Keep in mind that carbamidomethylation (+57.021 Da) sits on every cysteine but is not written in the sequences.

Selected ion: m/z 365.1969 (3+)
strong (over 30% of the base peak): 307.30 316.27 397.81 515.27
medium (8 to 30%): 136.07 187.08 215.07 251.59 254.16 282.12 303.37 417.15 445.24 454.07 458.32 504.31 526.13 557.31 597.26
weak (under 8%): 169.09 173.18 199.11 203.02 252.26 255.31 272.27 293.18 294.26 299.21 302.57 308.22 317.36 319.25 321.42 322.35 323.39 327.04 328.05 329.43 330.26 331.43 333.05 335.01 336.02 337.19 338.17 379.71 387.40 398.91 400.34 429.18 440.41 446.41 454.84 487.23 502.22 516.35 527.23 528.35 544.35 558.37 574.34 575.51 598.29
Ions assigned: {"y4": 502.22, "y4++": 251.59, "y5++": 316.27, "y6++": 397.81, "y7++": 454.07, "y7+++": 303.37, "b2": 187.08, "y5-H2O++": 307.30, "b3-H2O": 282.12, "b4-H2O or y7-H2O++": 445.24, "Imm-Y": 136.07}
Potential peptides:
#1 EGIYEAHIR(+6.02) (confidence 0.99)
Modified residues: a heavy SILAC label on R9; Elemental formula: C42[13C]6H74N14O15; Matched intensity: 51%; Source protein: H(+)/Cl(-) exchange transporter 3 (CLCN3, P51790); Location: 627-635

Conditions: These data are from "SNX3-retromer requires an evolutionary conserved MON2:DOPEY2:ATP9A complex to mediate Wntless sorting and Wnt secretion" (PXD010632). The sample material stems from Homo sapiens. For digestion, trypsin was used. The peptide ions were fragmented by CID; the mass spectrometer was LTQ Orbitrap Velos. Low-resolution MS/MS; allow 0.5 m/z on fragment masses.